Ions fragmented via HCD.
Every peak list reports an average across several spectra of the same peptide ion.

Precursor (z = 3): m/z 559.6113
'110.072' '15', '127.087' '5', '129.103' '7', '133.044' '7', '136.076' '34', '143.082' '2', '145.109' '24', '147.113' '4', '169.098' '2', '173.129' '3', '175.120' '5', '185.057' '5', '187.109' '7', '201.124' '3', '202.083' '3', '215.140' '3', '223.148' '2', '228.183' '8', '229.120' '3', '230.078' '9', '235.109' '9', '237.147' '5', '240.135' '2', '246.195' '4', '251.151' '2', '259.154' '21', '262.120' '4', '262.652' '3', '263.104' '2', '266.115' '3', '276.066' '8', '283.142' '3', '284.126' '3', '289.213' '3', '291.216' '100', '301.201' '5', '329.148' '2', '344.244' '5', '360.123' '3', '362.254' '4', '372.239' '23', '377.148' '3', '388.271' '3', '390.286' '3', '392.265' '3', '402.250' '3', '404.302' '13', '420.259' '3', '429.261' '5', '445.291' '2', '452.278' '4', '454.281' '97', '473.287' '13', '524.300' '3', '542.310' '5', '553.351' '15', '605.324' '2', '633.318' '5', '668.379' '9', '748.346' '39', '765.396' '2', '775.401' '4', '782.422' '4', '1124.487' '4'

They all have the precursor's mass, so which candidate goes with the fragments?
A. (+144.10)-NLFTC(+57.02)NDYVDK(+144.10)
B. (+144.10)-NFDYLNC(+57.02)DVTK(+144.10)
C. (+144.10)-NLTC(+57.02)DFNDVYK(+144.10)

Chosen: C ((+144.10)-NLTC(+57.02)DFNDVYK(+144.10)).

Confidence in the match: 0.99
Fragment annotation: y1 291.216, y2 454.281, y3 553.351, y4 668.379, y5 782.422, b1 259.154, b2 372.239, b3 473.287, b4 633.318, b5 748.346, b8 1124.487, y5-NH3 765.396, a2 344.244, a3 445.291, a4 605.324, int. ND-CO 202.083, int. LT 215.140, int. ND 230.078, int. DF-CO 235.109, int. FN 262.120, int. DF 263.104, int. C(+57.02)D 276.066, int. NDV 329.148, int. DFN 377.148, immonium C(cam) 133.044, immonium Y 136.076, cleaved tag 145.109